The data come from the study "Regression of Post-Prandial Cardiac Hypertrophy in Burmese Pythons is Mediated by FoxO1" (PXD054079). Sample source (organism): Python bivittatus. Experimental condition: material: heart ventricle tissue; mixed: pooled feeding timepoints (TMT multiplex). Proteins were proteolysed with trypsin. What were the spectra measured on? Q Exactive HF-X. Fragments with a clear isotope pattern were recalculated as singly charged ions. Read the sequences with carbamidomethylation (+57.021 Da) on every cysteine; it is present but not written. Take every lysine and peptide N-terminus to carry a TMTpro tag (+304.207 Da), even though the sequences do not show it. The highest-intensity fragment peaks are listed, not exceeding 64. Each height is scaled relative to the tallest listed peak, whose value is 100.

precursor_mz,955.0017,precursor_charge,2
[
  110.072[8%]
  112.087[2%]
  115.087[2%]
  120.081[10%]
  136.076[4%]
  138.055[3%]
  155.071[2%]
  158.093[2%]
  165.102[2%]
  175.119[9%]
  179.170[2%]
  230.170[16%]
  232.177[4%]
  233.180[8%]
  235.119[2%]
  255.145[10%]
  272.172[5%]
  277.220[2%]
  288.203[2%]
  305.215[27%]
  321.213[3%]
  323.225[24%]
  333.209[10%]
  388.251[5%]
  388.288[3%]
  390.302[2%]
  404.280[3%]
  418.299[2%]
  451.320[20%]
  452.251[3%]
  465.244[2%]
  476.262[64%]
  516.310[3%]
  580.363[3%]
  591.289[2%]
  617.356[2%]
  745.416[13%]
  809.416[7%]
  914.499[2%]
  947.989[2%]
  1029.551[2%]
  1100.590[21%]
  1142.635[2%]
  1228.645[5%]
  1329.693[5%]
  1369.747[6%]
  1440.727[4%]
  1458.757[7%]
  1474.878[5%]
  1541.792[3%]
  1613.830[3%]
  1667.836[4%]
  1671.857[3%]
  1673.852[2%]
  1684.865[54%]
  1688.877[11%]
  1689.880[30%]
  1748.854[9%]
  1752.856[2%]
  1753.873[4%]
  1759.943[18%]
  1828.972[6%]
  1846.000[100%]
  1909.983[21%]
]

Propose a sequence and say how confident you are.
- M[Oxidation]QTQPWLLDGFPR (confidence 99%)

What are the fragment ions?
175.119	y1
272.172	y2
476.262	y4
591.289	y5
1100.590	y9
1228.645	y10
1329.693	y11
452.251	b1
809.416	b4
158.093	y1-NH3
255.145	y2-NH3
1440.727	y12-NH3
516.310	b2-CH4SO
617.356	b3-CH4SO
745.416	b4-CH4SO
1369.747	b9-CH4SO
112.087	R-NH3 immonium
120.081	F immonium
305.215	cleaved tag